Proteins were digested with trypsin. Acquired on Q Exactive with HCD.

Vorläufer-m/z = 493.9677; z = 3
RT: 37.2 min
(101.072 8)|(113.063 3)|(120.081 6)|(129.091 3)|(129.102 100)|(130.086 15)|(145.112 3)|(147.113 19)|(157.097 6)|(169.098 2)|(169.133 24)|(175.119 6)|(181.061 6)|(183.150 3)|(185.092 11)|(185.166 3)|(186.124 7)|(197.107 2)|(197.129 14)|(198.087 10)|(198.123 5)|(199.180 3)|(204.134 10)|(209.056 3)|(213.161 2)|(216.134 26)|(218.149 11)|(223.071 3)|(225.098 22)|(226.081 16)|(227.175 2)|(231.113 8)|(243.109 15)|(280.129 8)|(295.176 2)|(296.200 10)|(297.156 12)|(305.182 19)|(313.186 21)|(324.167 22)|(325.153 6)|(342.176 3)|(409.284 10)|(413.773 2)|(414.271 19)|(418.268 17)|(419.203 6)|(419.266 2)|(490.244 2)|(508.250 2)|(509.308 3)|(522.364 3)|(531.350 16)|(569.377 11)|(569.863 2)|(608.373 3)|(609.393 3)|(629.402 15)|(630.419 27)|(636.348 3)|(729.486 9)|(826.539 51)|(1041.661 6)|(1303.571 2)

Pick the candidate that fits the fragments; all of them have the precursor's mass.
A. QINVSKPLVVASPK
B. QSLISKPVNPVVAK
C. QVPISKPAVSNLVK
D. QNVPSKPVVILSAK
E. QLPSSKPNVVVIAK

It is D, QNVPSKPVVILSAK.

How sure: 99%
Ion assignments:
ion	m/z
a_1	101.07
y_1-H2O	129.10
y_1-NH3	130.09
y_1	147.11
int(PS-CO)	157.10
int(VP-CO)	169.13
int(PS)	185.09
int(VI-CO)	185.17
int(VP)	197.13
int(SK-H2O)	198.12
int(IL-CO)	199.18
int(VI)	213.16
int(SK)	216.13
y_2	218.15
b_2-H2O	225.10
b_2-NH3	226.08
int(IL)	227.18
b_2	243.11
int(PSK-H2O)	295.18
y_3	305.18
int(PSK)	313.19
b_3-H2O	324.17
b_3-NH3	325.15
b_3	342.18
int(PVVI)	409.28
y_8++	413.77
y_4	418.27
b_5-H2O	508.25
int(PSKPV)	509.31
int(PVVIL)	522.36
y_5	531.35
y_11++	569.86
int(PSKPVV)	608.37
int(PVVILS)	609.39
y_6	630.42
b_6-H2O	636.35
y_7	729.49
y_8	826.54
y_10	1041.66